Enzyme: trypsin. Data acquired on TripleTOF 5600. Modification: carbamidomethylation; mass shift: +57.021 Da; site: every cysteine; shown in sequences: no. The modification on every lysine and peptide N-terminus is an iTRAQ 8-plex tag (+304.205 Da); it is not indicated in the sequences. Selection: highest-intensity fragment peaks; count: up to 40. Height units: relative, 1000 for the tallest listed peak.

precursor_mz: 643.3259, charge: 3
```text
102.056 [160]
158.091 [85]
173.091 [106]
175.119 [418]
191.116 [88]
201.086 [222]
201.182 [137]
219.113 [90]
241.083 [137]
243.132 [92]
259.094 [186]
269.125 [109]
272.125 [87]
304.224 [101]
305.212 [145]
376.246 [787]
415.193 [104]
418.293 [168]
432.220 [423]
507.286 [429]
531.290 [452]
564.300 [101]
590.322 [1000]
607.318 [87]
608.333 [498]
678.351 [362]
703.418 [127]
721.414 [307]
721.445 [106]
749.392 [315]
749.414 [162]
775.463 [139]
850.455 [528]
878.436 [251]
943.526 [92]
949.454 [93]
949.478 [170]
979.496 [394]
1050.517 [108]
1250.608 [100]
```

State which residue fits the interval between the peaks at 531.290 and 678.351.
Gap 147.061: phenylalanine (F), residue mass 147.068.

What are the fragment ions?
- 590.322: b3-H2O
- 376.246: b1
- 850.455: b5
- 608.333: b3
- 531.290: y5
- 507.286: b2
- 432.220: y4
- 175.119: y1
- 979.496: b6
- 678.351: y6
- 749.392: y7
- 721.414: b4
- 878.436: y8
- 201.086: internal EA
- 949.478: y9
- 305.212: cleaved tag
- 703.418: b4-H2O
- 1050.517: b7
- 173.091: internal EA-CO
- 415.193: y4-NH3
- 1250.608: b9
- 243.132: internal LE
- 219.113: internal AF
- 191.116: internal AF-CO
- 158.091: y1-NH3

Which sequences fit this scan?
AMTLEEAEAFVGAER
Chance of being right: 99%
Runners-up: n/a

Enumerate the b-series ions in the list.
b1, b2, b3, b4, b5, b6, b7 and b9.

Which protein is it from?
Plexin-B2 (Plxnb2, B2RXS4), residues 1126 to 1140 (other genes whose proteins hold it: 1).

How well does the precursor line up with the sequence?
Computed m/z 643.3294, giving -5.4 ppm error.

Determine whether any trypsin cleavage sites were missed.
No missed sites.